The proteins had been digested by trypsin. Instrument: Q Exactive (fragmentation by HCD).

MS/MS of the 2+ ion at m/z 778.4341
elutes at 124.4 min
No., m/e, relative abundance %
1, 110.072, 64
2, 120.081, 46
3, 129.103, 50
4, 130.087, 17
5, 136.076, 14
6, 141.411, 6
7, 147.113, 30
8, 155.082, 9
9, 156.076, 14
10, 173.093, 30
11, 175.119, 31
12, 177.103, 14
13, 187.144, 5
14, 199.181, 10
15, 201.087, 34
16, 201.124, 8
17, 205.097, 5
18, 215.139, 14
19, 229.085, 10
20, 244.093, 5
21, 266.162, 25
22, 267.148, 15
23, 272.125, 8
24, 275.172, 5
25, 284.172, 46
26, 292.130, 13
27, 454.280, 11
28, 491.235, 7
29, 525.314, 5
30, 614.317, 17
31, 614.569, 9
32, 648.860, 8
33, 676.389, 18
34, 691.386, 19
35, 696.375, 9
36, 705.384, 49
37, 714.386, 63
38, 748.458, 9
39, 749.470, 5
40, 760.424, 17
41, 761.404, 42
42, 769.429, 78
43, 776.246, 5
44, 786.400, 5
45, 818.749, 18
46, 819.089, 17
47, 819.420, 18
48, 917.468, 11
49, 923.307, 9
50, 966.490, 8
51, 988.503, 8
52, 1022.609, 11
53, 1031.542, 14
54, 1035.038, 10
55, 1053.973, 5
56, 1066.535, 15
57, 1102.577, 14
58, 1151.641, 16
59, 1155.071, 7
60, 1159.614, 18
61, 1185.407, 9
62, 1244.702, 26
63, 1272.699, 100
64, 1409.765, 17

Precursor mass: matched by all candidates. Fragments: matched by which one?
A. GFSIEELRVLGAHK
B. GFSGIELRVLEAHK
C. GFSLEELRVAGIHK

Answer: C, GFSLEELRVAGIHK. Series b and y, matched ions: 12 for A, 8 for B and 15 for C.

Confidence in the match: secure
Peaks accounted for: 110.072 -> immonium H; 120.081 -> immonium F; 129.103 -> y1-18; 130.087 -> y1-17; 147.113 -> y1; 177.103 -> a2; 201.124 -> int. SL; 205.097 -> b2; 266.162 -> y2-18; 267.148 -> y2-17; 284.172 -> y2; 292.130 -> b3; 454.280 -> y4; 525.314 -> y5; 676.389 -> y12^2+; 696.375 -> b13-18^2+; 705.384 -> b13^2+; 769.429 -> precursor-18^2+; 1022.609 -> y9; 1031.542 -> b9; 1102.577 -> b10; 1151.641 -> y10; 1159.614 -> b11; 1244.702 -> a12; 1272.699 -> b12; 1409.765 -> b13